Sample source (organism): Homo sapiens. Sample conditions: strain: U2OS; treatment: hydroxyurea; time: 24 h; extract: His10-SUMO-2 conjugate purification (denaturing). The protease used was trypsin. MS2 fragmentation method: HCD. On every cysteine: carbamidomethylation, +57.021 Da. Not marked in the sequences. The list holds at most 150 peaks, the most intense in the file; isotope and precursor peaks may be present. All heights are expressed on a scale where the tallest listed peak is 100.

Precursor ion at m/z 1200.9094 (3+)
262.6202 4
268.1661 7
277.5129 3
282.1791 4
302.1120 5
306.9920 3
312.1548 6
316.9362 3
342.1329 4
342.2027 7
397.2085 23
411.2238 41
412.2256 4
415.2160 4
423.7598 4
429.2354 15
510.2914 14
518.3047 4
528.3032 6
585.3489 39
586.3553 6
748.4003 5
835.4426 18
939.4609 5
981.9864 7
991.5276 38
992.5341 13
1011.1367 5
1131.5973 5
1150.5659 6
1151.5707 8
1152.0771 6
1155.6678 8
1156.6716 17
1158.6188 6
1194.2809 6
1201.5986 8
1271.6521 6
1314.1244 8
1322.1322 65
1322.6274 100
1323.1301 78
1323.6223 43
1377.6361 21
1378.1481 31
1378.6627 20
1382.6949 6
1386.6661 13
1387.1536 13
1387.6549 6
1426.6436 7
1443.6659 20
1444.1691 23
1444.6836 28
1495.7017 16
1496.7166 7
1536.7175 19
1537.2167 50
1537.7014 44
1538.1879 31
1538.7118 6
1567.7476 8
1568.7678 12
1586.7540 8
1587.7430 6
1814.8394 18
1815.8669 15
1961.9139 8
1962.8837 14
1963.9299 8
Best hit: VELSVWDQPEDLNLFFTATCQDGVSYPGQRK isolated at M+1
Match confidence: strong, 90%
Modifications: only the fixed ones
Elemental formula: C160H239N41O52S
Calculated mass: 3598.7038 Da
From protein: Integrin beta-5 (ITGB5, P18084)
Residues: 382-412
Species: Homo sapiens
Precursor neutral mass: 3599.706 Da (M+1 peak)
Peak labels:
302.1120	internal WD
342.1329	internal PED
342.2027	b3
411.2238	b4-H2O
412.2256	b4-H2O+i
429.2354	b4
510.2914	b5-H2O
528.3032	b5
585.3489	y5
586.3553	y5+i
748.4003	y6
835.4426	y7
939.4609	b8-H2O
991.5276	y9
992.5341	y9+i
1151.5707	y20(2+)
1152.0771	y20(2+)+i
1322.1322	y23(2+)
1322.6274	y23(2+)+i
1323.1301	y23(2+)+2i
1323.6223	y23(2+)+3i
1377.6361	y12-NH3
1443.6659	y25(2+)
1444.1691	y25(2+)+i
1495.7017	y13
1496.7166	y13+i
1536.7175	y26(2+)
1537.2167	y26(2+)+i
1814.8394	y16
1961.9139	y17